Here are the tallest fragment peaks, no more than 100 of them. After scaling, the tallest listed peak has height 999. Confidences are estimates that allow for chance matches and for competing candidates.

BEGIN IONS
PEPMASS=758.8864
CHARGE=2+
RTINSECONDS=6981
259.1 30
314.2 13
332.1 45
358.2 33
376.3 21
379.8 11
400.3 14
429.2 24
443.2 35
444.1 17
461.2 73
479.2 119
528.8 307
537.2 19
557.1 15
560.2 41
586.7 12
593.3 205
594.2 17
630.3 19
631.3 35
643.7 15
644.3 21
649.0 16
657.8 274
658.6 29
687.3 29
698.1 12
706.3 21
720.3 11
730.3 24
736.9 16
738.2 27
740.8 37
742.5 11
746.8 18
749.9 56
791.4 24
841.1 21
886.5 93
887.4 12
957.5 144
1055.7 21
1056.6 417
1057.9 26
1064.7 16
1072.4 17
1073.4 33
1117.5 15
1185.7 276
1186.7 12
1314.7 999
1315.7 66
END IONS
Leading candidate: [+229.1629]-AVTEGAQAVEEPS
Certainty: confident, 99%
Could also be: none
Chemical formula: C61[13C]4H106N15[15N]O25
Matched intensity: 61%
Cleavages seen: 8 of 12
Species: Rattus norvegicus
Precursor neutral mass: 1515.758 Da
Specificity: one end was not made by the enzyme
Order taken from the database: A1-V2, T3-E4, A6-Q7, P12-S13
Peaks accounted for: 332.1 [y3]; 461.2 [y4]; 560.2 [y5]; 631.3 [y6]; 400.3 [b2]; 630.3 [b4]; 687.3 [b5]; 886.5 [b7]; 957.5 [b8]; 1056.6 [b9]; 1185.7 [b10]; 1314.7 [b11]; 443.2 [y4-H2O]; 730.3 [a6]; 749.9 [p-H2O++]; 1186.7 [b10 iso1]; 1315.7 [b11 iso1]

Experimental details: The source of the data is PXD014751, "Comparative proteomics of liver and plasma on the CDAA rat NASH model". The sample originates from Rattus norvegicus. Peptides were generated by digestion with trypsin. Acquisition: CID on Orbitrap Fusion Lumos. Fragments were measured at unit resolution, so match them within 0.5 m/z.